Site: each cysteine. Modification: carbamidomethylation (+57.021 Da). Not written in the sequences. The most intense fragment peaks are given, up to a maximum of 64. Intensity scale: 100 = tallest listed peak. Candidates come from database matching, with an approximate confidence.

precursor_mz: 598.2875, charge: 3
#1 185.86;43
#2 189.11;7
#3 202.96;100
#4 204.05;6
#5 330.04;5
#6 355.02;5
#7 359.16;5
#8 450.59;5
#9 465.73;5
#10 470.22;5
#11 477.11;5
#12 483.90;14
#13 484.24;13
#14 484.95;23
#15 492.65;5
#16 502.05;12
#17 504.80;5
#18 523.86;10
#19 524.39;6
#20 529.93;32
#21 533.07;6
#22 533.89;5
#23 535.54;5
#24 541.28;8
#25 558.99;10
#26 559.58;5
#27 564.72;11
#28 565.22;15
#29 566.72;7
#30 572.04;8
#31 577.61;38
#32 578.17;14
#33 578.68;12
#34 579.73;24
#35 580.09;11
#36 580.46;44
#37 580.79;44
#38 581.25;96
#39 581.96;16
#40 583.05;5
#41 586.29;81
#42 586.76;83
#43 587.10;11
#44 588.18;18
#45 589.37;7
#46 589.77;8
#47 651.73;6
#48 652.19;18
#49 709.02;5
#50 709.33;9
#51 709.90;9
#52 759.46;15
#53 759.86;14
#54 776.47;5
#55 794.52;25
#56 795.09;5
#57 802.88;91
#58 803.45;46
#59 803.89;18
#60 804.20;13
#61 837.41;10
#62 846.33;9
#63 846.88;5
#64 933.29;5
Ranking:
#1 TSSTNGEDQKQSQNLR - 0.99
Calculated mass: 1791.8347 Da; Bonds covered: 6 of 15; Organism: Arabidopsis thaliana; Measured neutral mass: 1791.841 Da; Order not shown by the fragments: G6-E7, D8-R16
Interpreted peaks:
189.11 → b2
359.16 → b4-H2O
558.99 → y9++
564.72 → y15+++
579.73 → b11-H2O++
652.19 → y11++
709.33 → y12++
759.46 → y13++
802.88 → y14++
837.41 → y15-H2O++
846.33 → y15++

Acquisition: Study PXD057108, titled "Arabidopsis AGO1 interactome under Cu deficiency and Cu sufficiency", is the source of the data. The sample under study is from Arabidopsis thaliana. Digestion was done with trypsin. The peptide ions were fragmented by CID; the mass spectrometer was Orbitrap Fusion. Fragments were measured at unit resolution, so match them within 0.5 m/z.